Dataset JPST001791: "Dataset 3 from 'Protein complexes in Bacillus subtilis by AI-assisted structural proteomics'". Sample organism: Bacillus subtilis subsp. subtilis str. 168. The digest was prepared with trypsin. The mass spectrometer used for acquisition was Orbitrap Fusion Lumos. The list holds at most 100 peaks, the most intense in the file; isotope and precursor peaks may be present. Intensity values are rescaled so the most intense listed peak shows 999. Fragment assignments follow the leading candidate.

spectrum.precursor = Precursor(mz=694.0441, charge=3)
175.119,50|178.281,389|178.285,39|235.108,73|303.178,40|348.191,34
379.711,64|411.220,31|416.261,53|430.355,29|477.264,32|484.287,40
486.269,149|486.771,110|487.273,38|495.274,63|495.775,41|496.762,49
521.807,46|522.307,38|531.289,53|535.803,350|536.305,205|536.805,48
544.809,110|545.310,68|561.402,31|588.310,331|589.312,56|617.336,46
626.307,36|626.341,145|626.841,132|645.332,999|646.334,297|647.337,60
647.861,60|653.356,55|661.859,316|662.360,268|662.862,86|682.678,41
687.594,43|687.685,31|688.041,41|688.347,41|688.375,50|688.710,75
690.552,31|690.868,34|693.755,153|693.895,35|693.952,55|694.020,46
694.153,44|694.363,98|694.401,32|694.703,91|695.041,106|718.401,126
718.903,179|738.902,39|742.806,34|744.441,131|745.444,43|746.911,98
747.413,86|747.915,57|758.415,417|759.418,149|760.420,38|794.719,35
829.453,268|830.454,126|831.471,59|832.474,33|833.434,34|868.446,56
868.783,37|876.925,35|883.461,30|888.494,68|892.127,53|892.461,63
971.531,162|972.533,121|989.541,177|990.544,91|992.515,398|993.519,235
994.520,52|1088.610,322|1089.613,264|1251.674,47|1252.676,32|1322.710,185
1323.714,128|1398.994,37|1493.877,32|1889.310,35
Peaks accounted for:
| m/z | ion |
|---|---|
| 175.119 | y1 +R |
| 303.178 | y2 +Q |
| 416.261 | y3 +I |
| 531.289 | y4 +D |
| 588.310 | y5 +G |
| 645.332 | y6 +G |
| 758.415 | y7 +I |
| 379.711 | y7++ |
| 829.453 | y8 +A |
| 992.515 | y9 +Y |
| 496.762 | y9++ |
| 484.287 | b4 |
| 744.441 | b6 +FL |
| 831.471 | b7 +S |
| 888.494 | b8 +G |
| 989.541 | b9 +T |
| 495.274 | b9++ |
| 1088.610 | b10 +V |
| 544.809 | b10++ |
| 1251.674 | b11 +Y |
| 626.341 | b11++ |
| 1322.710 | b12 +A |
| 661.859 | b12++ |
| 718.401 | b13++ +I |
| 746.911 | b14++ +G |
| 971.531 | b9-H2O |
| 486.269 | b9-H2O++ |
| 535.803 | b10-H2O++ |
| 617.336 | b11-H2O++ |
| 688.041 | p-H2O+++ |
| 235.108 | int(YA) |
| 348.191 | int(FLS) |
| 486.771 | b9-H2O++ isotope |
| 487.273 | b9-H2O++ 2nd isotope |
| 495.775 | b9++ isotope |
| 536.305 | b10-H2O++ isotope |
| 536.805 | b10-H2O++ 2nd isotope |
| 545.310 | b10++ isotope |
| 589.312 | y5 isotope |
| 626.841 | b11++ isotope |
| 646.334 | y6 isotope |
| 647.337 | y6 2nd isotope |
| 662.360 | b12++ isotope |
| 662.862 | b12++ 2nd isotope |
| 688.375 | p-H2O+++ isotope |
| 688.710 | p-H2O+++ 2nd isotope |
| 718.903 | b13++ isotope |
| 745.444 | b6 isotope |
| 747.413 | b14++ isotope |
| 747.915 | b14++ 2nd isotope |
| 759.418 | y7 isotope |
| 760.420 | y7 2nd isotope |
| 830.454 | y8 isotope |
| 832.474 | b7 isotope |
| 972.533 | b9-H2O isotope |
| 990.544 | b9 isotope |
| 993.519 | y9 isotope |
| 994.520 | y9 2nd isotope |
| 1089.613 | b10 isotope |
| 1252.676 | b11 isotope |
| 1323.714 | b12 isotope |
Candidate peptides:
#1 RIVDFLSGTVYAIGGDIQR | very high
PTMs: none
Mass error: -0.4 ppm
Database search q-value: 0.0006
Residues whose order the peaks leave open: R1-D4, F5-L6